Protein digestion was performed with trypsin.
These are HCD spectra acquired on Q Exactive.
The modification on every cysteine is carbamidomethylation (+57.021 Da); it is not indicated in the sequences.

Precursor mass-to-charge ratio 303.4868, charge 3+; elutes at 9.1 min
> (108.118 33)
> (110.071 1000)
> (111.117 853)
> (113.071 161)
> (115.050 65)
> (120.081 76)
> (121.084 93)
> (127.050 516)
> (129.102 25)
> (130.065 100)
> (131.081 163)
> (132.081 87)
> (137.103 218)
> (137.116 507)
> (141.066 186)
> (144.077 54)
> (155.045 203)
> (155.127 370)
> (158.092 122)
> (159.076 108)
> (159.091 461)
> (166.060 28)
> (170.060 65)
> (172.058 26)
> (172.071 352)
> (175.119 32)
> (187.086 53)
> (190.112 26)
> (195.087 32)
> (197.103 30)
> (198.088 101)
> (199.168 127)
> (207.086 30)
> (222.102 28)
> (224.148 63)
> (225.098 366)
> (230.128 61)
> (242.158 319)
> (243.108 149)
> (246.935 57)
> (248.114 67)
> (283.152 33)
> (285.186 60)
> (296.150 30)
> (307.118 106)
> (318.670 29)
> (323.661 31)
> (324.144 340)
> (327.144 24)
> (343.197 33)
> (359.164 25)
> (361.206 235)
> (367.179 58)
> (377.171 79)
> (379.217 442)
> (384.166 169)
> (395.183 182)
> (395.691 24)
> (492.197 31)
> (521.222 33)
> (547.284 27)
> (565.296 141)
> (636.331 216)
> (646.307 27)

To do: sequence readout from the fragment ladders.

The precursor, m/z 303.4868 with charge state 3+, has neutral mass 907.439 Da.

y ladder, read from the C-terminal end, beginning with water plus a proton (19.018):
y1 155.127: +136.109 = K(+8.01)
y2 242.158: +87.031 = S
y3 379.217: +137.059 = H
y4 565.296: +186.079 = W
y5 636.331: +71.035 = A
Remainder from the last y ion to MH+: 272.11 = an unassigned stretch

Together the steps give {272.11}AWHSK[+8.0142], with each open stretch written as its mass.

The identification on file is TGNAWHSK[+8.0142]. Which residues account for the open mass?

TGN accounts for the 272.11 gap (calc. 272.112).
Total: 907.439 Da calculated, 907.439 Da from the precursor.

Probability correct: 0.99
Fragment matches:
155.13 → y1 +K[+8.0142]
242.16 → y2 +S
379.22 → y3 +H
190.11 → y3(2+)
565.30 → y4 +W
283.15 → y4(2+)
636.33 → y5 +A
318.67 → y5(2+)
159.08 → b2 +TG
137.12 → y1-H2O
224.15 → y2-H2O
113.07 → y2-NH3(2+)
361.21 → y3-H2O
547.28 → y4-H2O
367.18 → y6-NH3(2+)
395.69 → y7-NH3(2+)
141.07 → b2-H2O
131.08 → a2
144.08 → int GN-CO
172.07 → int GN
197.10 → int HS-CO
207.09 → int HS-H2O
225.10 → int HS
243.11 → int GNA
296.15 → int WH-CO
324.14 → int WH
395.18 → int AWH
110.07 → imm(H)
159.09 → imm(W)